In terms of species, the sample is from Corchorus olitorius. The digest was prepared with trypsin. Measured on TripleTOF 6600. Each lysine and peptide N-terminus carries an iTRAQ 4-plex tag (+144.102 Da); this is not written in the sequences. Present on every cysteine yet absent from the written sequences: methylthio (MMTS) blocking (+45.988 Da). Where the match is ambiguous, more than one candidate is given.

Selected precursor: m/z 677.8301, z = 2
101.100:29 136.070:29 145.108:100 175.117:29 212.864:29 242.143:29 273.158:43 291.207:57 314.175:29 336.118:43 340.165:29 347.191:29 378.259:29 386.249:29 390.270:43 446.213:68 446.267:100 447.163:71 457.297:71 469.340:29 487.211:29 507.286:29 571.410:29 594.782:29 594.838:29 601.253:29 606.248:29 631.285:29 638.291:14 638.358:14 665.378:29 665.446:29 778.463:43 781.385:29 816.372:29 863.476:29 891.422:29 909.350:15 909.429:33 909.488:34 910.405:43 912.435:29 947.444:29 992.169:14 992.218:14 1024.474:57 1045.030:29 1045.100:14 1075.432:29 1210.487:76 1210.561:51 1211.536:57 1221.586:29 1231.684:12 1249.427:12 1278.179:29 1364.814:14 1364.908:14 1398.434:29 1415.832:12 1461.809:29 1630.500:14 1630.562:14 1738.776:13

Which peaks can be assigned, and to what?
y1 = 175.117, y4 = 446.267, y7 = 781.385, y8 = 909.429, y9 = 1024.474, b2 = 446.213, b4 = 631.285, y8-H2O = 891.422, tag ion = 145.108

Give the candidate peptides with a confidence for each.
WDQGYDVTAR
Match probability: 0.99
Runners-up: none

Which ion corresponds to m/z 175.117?
At m/z 175.117 the ion is y1, which denotes the last residue (R), charge 1+.

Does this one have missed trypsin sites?
Count: 0.

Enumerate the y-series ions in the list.
y1, y4, y7, y8 and y9.